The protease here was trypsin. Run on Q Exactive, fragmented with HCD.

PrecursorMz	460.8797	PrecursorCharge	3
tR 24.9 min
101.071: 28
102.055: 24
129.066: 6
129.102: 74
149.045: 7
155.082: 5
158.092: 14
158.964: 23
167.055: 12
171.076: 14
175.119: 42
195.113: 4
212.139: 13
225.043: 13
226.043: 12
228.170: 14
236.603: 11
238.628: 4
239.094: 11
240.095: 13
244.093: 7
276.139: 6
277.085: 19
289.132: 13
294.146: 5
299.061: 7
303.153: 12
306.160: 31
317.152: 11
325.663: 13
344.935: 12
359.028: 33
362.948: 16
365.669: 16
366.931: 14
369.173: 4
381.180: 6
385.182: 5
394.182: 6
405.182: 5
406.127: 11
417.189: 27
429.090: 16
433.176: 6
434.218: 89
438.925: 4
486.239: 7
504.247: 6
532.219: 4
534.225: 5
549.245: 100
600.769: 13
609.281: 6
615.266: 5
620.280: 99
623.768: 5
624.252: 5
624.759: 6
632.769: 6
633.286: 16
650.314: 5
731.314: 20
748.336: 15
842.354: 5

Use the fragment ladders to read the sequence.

Precursor m/z = 460.8797, charge = 3+, neutral mass = 1379.617 Da.

The y ladder begins at 19.018 (water plus a proton) and is read from the C-terminus:
y1 175.119: +156.101 = R
y2 306.160: +131.041 = M
y3 434.218: +128.058 = Q
y4 549.245: +115.027 = D
y5 620.280: +71.035 = A
y6 748.336: +128.056 = Q
Delta mass, final y ion to intact peptide (MH+): 632.29 = a stretch of undetermined residues

b fragments, read from the N-terminus, starting with one proton (1.007):
b2 228.170: +227.163 = possibly K + V
b4 504.247: +276.077 = possibly E + M(+15.99)
b5 633.286: +129.039 = E

These steps get as far as {227.163}{276.077}EQADQMR, leaving the gaps open.

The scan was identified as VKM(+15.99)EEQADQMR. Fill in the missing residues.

Gap 227.163 -> VK (227.163)
Gap 276.077 -> M(+15.99)E (276.078)
Whole peptide: calculated 1379.617 Da, measured 1379.617.

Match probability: 95%
Fragment annotation:
Imm-Q 101.071
Imm-E 102.055
y1-NH3 158.092
y1 175.119
b2 228.170
internal-DQ 244.093
internal-KM(+15.99) 276.139
internal-M(+15.99)E 277.085
y2-NH3 289.132
y2 306.160
b5²⁺ 317.152
y6-H2O²⁺ 365.669
b6²⁺ 381.180
internal-KM(+15.99)E 405.182
internal-M(+15.99)EE 406.127
y3-NH3 417.189
y3 434.218
b4-H2O 486.239
b4 504.247
y4-NH3 532.219
internal-KM(+15.99)EE 534.225
y4 549.245
y5 620.280
y10-NH3²⁺ 632.769
b5 633.286
y6-NH3 731.314
y6 748.336